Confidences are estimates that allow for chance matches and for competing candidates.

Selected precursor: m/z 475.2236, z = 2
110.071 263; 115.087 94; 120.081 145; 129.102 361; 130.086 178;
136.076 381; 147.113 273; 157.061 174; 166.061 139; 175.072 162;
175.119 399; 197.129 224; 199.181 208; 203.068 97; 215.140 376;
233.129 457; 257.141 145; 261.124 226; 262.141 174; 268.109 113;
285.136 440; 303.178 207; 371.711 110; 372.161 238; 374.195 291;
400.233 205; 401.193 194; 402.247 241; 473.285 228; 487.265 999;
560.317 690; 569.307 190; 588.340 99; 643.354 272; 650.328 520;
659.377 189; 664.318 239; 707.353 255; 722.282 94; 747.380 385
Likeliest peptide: SDPYSGPAR
Reliability: 0.99
Modifications: none; Elemental formula: C40H60N12O15; Matched intensity: 32%; Backbone bonds with an ion: 5 of 8; Protein: Vinculin (Vinc, O46037); Residues: 96-104; Order not shown by the fragments: S1-D2, G6-A8
Annotated peaks: Y immonium at 136.076, a2 at 175.072, y1 at 175.119, b2 at 203.068, y7^2 at 374.195, y4 at 400.233, y5 at 487.265, y6 at 650.328, y7 at 747.380

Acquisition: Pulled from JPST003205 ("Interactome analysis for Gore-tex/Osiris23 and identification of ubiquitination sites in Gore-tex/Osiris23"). Organism: Drosophila melanogaster. Conditions of this sample: strain: Schneider 2 (S2) cells; material: cultured cells; medium: Sf-900II serum-free medium. The sample was digested using trypsin.